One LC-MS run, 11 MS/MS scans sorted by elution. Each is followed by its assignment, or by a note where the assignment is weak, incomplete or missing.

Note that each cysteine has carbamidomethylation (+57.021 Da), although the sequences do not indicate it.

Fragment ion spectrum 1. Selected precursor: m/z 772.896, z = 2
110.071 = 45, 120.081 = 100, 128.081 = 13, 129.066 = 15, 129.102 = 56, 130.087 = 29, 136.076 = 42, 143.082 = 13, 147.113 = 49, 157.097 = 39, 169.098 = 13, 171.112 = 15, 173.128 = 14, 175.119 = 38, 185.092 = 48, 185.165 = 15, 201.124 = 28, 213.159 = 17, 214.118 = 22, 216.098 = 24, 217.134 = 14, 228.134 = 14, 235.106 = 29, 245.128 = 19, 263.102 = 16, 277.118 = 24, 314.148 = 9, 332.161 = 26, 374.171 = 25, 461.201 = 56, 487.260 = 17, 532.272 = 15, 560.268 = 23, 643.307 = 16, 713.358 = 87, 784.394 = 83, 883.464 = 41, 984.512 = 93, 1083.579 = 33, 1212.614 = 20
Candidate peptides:
- SPFEVTVAPEGGTPR selected as M+1 [99%]
Modifications: none | Explained intensity: 70% | Protein match: Filamin-A-like (FLNA, A0A674G9F2)
Fragment matches: y1 (175.119), y5 (487.260), y7 (713.358), y8 (784.394), y9 (883.464), y10 (984.512), y11 (1083.579), y12 (1212.614), b2 (185.092), b3 (332.161), b4 (461.201), b5 (560.268), b3-H2O (314.148), b6-H2O (643.307), a2 (157.097), internal AP (169.098), internal VA (171.112), internal VT-CO (173.128), internal VT (201.124), internal GGT (216.098), internal PF-CO (217.134), internal PF (245.128), internal FE (277.118), internal PFE (374.171), immonium F (120.081)

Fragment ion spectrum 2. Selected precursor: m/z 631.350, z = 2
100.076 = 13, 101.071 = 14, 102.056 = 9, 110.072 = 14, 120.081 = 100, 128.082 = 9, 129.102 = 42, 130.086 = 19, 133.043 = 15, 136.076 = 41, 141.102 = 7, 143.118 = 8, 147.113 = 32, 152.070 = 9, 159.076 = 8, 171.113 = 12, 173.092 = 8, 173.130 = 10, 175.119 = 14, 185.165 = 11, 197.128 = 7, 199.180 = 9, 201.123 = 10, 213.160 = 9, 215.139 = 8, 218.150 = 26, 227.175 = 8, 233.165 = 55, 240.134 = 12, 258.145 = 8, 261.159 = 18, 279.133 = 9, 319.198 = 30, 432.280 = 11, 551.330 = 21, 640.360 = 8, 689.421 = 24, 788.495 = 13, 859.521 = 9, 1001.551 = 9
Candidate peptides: no confident match

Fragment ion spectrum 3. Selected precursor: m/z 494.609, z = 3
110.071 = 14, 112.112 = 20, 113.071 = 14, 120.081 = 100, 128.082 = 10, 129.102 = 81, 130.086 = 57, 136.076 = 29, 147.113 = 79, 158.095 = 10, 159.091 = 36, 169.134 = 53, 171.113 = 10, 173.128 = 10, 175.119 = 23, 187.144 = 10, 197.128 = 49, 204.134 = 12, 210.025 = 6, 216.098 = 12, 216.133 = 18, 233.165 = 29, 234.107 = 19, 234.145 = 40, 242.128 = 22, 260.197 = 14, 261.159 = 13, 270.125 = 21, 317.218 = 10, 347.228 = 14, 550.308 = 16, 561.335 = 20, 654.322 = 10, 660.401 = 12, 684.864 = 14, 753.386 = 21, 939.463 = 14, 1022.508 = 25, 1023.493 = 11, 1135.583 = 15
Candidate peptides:
- (+26.02)-LGWVRPDLGDLSK [30%]
Fragment matches: y1 (147.113), y2 (234.145), y3 (347.228), y10^2+ (550.308), b2 (197.128), b10 (1135.583), y1-H2O (129.102), y1-NH3 (130.086), y2-H2O (216.133), a1 (112.112), a2 (169.134), immonium W (159.091)

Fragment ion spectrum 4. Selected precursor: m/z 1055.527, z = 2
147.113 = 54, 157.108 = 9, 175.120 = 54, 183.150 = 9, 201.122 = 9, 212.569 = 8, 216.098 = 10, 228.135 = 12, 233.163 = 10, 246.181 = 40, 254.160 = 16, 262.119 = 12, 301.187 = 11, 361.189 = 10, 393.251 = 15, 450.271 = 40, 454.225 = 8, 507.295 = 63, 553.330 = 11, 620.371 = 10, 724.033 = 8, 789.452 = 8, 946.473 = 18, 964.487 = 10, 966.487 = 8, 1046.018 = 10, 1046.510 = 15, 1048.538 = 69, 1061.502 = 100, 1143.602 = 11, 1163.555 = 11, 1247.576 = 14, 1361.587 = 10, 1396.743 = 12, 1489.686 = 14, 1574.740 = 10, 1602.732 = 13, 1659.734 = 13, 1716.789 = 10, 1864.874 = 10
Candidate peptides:
- RPWLYTEN(+0.98)GENQIGGFVK selected as M+1 [90%]
Modifications: deamidation on N8 | Explained intensity: 72% | Protein match: Carboxypeptidase (CTSA, H0Z6V7)
Fragment matches: y1 (147.113), y2 (246.181), y3 (393.251), y4 (450.271), y5 (507.295), y6 (620.371), y10 (1048.538), y11 (1163.555), b2 (254.160), b4 (553.330), b7 (946.473), b8 (1061.502), b10 (1247.576), b11 (1361.587), b12 (1489.686), b13 (1602.732), b15 (1716.789), prec-H2O^2+ (1046.018), prec-NH3^2+ (1046.510), internal IGG (228.135), internal GGF (262.119), internal GGFV (361.189)

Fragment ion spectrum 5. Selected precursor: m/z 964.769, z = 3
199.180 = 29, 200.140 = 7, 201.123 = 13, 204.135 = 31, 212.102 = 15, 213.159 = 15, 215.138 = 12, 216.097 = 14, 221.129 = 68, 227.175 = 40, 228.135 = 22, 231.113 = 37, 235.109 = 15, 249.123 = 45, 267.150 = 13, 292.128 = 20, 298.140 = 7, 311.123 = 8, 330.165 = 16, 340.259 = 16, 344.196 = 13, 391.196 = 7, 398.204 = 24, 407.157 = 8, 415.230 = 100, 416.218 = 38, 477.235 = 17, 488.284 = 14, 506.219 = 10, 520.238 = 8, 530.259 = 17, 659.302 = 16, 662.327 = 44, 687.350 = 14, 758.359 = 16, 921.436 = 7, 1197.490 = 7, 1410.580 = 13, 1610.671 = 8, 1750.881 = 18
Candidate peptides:
- FTLDYQVISGGHYDVDCYVEDPNGK selected as M+1 [90%]
Modifications: only the fixed ones | Explained intensity: 65%
Fragment matches: y2 (204.135), y4 (415.230), y5 (530.259), y6 (659.302), y7 (758.359), y8 (921.436), y12 (1410.580), b2 (249.123), b4 (477.235), y4-NH3 (398.204), b2-H2O (231.113), b3-H2O (344.196), a2 (221.129), internal QV-CO (200.140), internal IS (201.123), internal PN (212.102), internal VI (213.159), internal TL (215.138), internal QV (228.135), internal YQ (292.128), internal TLD (330.165), internal YQV (391.196), internal DYQ (407.157), internal LDYQ (520.238)

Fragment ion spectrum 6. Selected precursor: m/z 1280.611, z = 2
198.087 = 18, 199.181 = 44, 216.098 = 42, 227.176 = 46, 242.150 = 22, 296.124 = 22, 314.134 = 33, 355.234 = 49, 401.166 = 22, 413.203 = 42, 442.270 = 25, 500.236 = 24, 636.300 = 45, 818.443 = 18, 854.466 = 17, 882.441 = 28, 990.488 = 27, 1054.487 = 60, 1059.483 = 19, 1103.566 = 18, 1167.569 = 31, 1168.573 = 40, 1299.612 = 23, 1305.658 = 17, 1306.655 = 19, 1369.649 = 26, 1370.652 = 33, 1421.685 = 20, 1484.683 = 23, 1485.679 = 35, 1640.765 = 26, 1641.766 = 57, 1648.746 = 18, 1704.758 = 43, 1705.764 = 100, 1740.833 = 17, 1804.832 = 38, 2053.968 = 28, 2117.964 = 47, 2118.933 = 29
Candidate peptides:
- ILQSPSEVGYDAMLGDFVNM(+15.99)VEK selected as M+2 [90%]
Modifications: oxidation on M20 | Explained intensity: 73% | Protein match: 60 kDa heat shock protein, mitochondrial (HSPD1, H0ZJV4)
Fragment matches: y5 (636.300), y7 (882.441), y9 (1054.487), y10 (1167.569), y12 (1369.649), y13 (1484.683), y15 (1704.758), b2 (227.176), b3 (355.234), b4 (442.270), b8 (854.466), y7-CH4SO (818.443), y9-CH4SO (990.488), y10-CH4SO (1103.566), y12-CH4SO (1305.658), y15-CH4SO (1640.765), a2 (199.181), internal PSE-H2O (296.124), internal PSE (314.134), internal SPSE (401.166), internal PSEV (413.203), y10 13C (1168.573), y12-CH4SO 13C (1306.655), y12 13C (1370.652), y13 13C (1485.679), y15-CH4SO 13C (1641.766), y15 13C (1705.764)

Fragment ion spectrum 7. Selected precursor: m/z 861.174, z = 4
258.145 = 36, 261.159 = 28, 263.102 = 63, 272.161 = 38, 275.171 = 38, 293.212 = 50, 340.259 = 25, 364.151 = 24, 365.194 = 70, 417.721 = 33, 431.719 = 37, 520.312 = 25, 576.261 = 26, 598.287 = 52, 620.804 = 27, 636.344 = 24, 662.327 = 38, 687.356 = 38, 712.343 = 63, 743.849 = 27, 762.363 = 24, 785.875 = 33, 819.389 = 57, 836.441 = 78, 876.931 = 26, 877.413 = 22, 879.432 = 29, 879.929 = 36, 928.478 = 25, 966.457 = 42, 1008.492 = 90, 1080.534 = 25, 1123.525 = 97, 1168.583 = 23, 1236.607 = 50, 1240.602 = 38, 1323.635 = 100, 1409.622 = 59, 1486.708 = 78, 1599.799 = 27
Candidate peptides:
- INHVFNHFADVEFLSALYSLDGDCRPYLK selected as M+1 [99%]
Modifications: only the fixed ones | Explained intensity: 62% | Protein match: TNF alpha induced protein 8 like 3 (TNFAIP8L3, A0A674HKM8)
Fragment matches: y4 (520.312), y6 (836.441), y8 (1008.492), y9 (1123.525), y10 (1236.607), y11 (1323.635), y11^2+ (662.327), y12 (1486.708), y12^2+ (743.849), y13 (1599.799), y15^2+ (879.432), b3 (365.194), b7^2+ (431.719), b9 (1080.534), b10^2+ (598.287), b12^2+ (712.343), b13^2+ (785.875), b15-H2O^2+ (876.931), b15-NH3^2+ (877.413), internal FL (261.159), internal LSA (272.161), y15^2+ 13C (879.929)

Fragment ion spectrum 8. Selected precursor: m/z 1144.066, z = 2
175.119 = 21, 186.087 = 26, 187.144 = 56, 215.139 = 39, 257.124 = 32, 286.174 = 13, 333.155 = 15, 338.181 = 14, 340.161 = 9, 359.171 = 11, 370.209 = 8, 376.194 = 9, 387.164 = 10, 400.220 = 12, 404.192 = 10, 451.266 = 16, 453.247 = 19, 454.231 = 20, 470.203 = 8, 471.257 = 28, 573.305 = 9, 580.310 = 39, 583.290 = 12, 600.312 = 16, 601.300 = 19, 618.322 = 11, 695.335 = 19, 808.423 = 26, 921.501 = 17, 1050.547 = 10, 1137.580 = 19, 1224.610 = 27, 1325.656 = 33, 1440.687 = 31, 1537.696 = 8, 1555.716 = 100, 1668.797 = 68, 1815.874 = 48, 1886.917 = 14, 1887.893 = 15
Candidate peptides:
- TIANAFIDDTSSEILDELYR selected as M+1 [99%]
Modifications: none | Explained intensity: 91% | Protein match: Tumor necrosis factor alpha-induced protein 8-like protein 1 (TNFAIP8L1, A0A674HEZ1)
Fragment matches: y1 (175.119), y2 (338.181), y3 (451.266), y4 (580.310), y5 (695.335), y6 (808.423), y7 (921.501), y8 (1050.547), y9 (1137.580), y10 (1224.610), y11 (1325.656), y12 (1440.687), y13 (1555.716), y14 (1668.797), y15 (1815.874), y16 (1886.917), b2 (215.139), b3 (286.174), b4 (400.220), b5 (471.257), b6 (618.322), y13-H2O (1537.696), b5-H2O (453.247), b5-NH3 (454.231), b6-H2O (600.312), b6-NH3 (601.300), a2 (187.144), internal AN (186.087), internal ANA (257.124), internal NAF (333.155), internal IANA (370.209), internal ANAF (404.192)

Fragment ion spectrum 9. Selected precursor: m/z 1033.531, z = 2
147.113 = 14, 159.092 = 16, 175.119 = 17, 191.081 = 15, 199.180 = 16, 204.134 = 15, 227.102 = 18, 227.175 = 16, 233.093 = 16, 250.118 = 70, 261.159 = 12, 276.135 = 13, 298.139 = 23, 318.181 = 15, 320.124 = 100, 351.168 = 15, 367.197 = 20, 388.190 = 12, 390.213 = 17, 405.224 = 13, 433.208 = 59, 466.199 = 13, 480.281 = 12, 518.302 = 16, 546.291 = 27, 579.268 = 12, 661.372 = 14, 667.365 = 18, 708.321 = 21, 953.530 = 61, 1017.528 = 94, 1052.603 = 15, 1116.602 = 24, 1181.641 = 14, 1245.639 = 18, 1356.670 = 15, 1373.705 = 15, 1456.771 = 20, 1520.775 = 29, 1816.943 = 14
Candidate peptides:
- DGFLLFQQ(+0.98)VPLVEIDGM(+15.99)K [98%]
Modifications: deamidation on Q8 and oxidation on M17 | Explained intensity: 67% | Protein match: glutathione transferase (LOC100218258, H0ZRL7)
Fragment matches: y1 (147.113), y3 (351.168), y4 (466.199), y6 (708.321), y9 (1017.528), y10 (1116.602), y11 (1245.639), y12 (1373.705), y13 (1520.775), b3 (320.124), b4 (433.208), b5 (546.291), y9-CH4SO (953.530), y10-CH4SO (1052.603), y11-CH4SO (1181.641), y12-NH3 (1356.670), y13-CH4SO (1456.771), internal LL-CO (199.180), internal LL (227.175), internal FL (261.159), internal FQ (276.135), internal GFL (318.181), internal PLVEID (667.365)

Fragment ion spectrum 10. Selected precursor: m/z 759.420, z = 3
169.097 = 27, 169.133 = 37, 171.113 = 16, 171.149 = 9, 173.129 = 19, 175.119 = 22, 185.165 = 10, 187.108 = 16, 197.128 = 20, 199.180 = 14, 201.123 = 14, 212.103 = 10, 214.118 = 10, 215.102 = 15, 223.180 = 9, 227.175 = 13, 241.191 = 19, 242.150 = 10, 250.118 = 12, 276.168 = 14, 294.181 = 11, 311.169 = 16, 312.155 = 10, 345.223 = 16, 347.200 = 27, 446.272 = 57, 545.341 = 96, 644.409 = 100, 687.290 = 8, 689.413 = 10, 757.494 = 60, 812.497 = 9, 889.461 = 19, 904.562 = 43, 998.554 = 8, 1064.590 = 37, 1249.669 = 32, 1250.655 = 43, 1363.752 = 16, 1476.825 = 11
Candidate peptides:
- VDPVNFKLLGQ(+0.98)CFLVVVATR [95%]
Modifications: deamidation on Q11 | Explained intensity: 73%
Fragment matches: y1 (175.119), y2 (276.168), y3 (347.200), y4 (446.272), y5 (545.341), y6 (644.409), y7 (757.494), y8 (904.562), y9 (1064.590), y11 (1250.655), y12 (1363.752), y13 (1476.825), b2 (215.102), b3 (312.155), a2 (187.108), internal PV-CO (169.133), internal LG (171.113), internal PV (197.128), internal LL-CO (199.180), internal VN (214.118), internal LL (227.175), internal PVN (311.169)

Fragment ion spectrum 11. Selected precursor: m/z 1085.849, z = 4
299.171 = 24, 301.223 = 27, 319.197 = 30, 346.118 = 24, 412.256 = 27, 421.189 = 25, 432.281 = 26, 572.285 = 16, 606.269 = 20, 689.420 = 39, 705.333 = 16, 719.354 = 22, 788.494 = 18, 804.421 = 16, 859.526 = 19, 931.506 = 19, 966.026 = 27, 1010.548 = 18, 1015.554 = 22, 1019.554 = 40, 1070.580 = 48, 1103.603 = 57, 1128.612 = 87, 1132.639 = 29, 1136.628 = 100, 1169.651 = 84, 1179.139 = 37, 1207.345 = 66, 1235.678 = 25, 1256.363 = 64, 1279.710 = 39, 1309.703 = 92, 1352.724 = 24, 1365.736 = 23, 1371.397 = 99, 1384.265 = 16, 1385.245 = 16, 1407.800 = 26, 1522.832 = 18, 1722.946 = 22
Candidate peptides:
- LLGQCFLVVVATRNPSLLTPEVHASLDKFLCAVGTVLTAK selected as M+2 [65%]
- LLGQCFLVVVATRN(+0.98)PSLLTPEVHASLDKFLCAVGTVLTAK selected as M+1 [35%]
Protein match: Hemoglobin alpha, subunit A (HBAA, B5G3P7)
Fragment matches, assuming the first: y3 (319.197), y4 (432.281), y7 (689.420), y8 (788.494), y9 (859.526), y10 (1019.554), y11 (1132.639), y12 (1279.710), y13 (1407.800), y14 (1522.832), y16 (1722.946), y18^2+ (966.026), y19^2+ (1015.554), y21^2+ (1128.612), y22^2+ (1179.139), y23^2+ (1235.678), y26^2+ (1384.265), y30^3+ (1070.580), y31^3+ (1103.603), y32^3+ (1136.628), y33^3+ (1169.651), y34^3+ (1207.345), y35^3+ (1256.363), y36^3+ (1309.703), y38^3+ (1371.397), b4 (412.256), b5 (572.285), b6 (719.354), b8 (931.506), internal LGQ (299.171), internal GQC (346.118), internal CFL (421.189)

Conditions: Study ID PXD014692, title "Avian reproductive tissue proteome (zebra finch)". The sample analysed here came from Taeniopygia guttata. Proteolysis: trypsin. Instrument: Q Exactive (fragmentation by HCD).